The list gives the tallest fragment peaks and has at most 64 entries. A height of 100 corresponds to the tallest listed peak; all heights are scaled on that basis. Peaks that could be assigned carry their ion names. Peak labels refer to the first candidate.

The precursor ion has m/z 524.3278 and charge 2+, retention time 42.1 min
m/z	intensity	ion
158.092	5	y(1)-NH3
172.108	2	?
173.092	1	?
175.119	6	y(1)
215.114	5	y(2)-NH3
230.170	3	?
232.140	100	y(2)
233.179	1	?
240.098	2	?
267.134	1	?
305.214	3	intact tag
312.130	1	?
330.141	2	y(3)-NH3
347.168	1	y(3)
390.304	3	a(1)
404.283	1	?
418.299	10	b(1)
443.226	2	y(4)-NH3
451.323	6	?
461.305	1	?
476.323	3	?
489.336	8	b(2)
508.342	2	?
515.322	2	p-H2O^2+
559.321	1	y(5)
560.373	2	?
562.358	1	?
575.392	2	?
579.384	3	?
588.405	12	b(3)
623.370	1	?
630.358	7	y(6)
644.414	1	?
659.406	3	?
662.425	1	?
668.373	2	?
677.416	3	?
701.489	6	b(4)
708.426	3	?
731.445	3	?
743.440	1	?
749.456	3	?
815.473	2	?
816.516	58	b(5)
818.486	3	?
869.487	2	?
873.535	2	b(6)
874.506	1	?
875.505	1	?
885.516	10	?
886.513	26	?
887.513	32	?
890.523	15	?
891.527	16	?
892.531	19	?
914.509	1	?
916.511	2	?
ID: (tmtpro)-IAVLDGR [almost certain]
Modified residues: a TMTpro tag on the N-terminus | Monoisotopic mass: 1046.6409 Da | Mass error: +0.2 ppm | Matched intensity: 56% | Cleavages seen: 6 of 6 | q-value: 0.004 | From protein: Lethal(2) giant larvae protein homolog 1 (Llgl1, Q80Y17) | Protein's organism: Mus musculus | Cleavage: one end was not made by the enzyme

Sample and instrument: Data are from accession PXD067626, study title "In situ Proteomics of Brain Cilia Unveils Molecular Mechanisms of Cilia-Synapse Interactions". The analysed material came from Mus musculus. Recorded for this sample: extract: streptavidin-enriched biotinylated proteins; fraction: fraction 6. Digestion of the proteins employed trypsin. The data were collected using HCD fragmentation.